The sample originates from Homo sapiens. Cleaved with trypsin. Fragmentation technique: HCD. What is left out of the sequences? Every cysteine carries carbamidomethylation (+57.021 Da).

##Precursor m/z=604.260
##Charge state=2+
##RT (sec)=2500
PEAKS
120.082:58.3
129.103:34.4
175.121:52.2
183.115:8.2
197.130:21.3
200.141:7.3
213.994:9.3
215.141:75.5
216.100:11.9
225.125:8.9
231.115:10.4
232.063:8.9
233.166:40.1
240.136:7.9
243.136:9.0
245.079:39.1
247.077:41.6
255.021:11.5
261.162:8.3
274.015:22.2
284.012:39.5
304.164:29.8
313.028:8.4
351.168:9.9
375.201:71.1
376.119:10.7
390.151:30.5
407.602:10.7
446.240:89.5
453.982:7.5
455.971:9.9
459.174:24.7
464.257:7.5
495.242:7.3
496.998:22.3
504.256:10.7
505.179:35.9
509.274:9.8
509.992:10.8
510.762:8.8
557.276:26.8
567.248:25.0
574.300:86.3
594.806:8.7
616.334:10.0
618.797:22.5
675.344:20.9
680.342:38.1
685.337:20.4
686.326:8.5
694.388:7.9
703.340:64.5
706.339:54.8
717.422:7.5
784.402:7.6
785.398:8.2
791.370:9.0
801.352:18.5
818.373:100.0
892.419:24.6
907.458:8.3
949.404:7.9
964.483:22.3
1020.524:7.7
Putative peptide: [-17.0265]-QFMDEQAAER - 0.99
Molecular formula: C50H74N14O19S
Cleavages seen: 8 of 9
Order taken from the database: Q1-F2
Assignments: 120.08 (imm F), 175.12 (y1), 231.12 (a2), 245.08 (internal-DE), 247.08 (internal-MD), 304.16 (y2), 375.20 (y3), 376.12 (internal-MDE), 390.15 (b3), 446.24 (y4), 505.18 (b4), 557.28 (y5-NH3), 574.30 (y5), 685.34 (y6-H2O), 703.34 (y6), 801.35 (y7-NH3), 818.37 (y7), 949.40 (y8)